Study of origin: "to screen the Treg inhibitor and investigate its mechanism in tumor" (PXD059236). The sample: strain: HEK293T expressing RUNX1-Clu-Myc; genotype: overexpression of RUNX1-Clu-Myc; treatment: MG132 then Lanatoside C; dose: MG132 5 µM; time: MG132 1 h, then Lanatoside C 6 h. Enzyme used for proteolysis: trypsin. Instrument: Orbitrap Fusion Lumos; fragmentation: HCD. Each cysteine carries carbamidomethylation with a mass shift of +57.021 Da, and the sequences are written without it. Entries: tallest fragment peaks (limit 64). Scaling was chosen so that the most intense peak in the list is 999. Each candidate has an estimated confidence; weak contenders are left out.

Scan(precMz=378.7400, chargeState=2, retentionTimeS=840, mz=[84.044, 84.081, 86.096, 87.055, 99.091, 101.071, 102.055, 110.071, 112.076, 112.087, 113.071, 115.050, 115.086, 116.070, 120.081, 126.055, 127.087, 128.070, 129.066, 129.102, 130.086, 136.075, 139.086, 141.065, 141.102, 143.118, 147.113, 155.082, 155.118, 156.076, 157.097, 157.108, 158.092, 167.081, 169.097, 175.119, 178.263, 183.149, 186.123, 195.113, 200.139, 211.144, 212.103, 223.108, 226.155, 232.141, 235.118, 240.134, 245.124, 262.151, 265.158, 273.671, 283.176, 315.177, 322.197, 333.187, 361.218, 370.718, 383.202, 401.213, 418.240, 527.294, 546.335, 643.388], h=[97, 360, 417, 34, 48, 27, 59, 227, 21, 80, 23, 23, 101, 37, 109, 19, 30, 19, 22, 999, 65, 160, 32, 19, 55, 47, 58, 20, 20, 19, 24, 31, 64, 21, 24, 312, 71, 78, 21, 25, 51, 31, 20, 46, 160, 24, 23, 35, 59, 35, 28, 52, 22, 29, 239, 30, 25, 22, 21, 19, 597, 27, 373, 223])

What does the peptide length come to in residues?
7 residues in total.

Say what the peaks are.
175.119 -> y1 +R; 262.151 -> y2 +S; 361.218 -> y3 +V; 418.240 -> y4 +G; 546.335 -> y5 +K; 273.671 -> y5^2; 643.388 -> y6 +P; 322.197 -> y6^2; 211.144 -> b2 +IP; 157.108 -> y1-H2O; 158.092 -> y1-NH3; 245.124 -> y2-NH3; 401.213 -> y4-NH3; 265.158 -> y5-NH3^2; 183.149 -> a2; 129.102 -> internal GV-CO; 157.097 -> internal GV; 186.123 -> internal KG; 226.155 -> internal PK; 283.176 -> internal PKG; 84.081 -> K-NH3 immonium; 86.096 -> L/I immonium; 112.087 -> R-NH3 immonium

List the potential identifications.
IPKGVSR (very strong)

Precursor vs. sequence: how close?
Computed m/z 378.7400, giving +0.1 ppm error.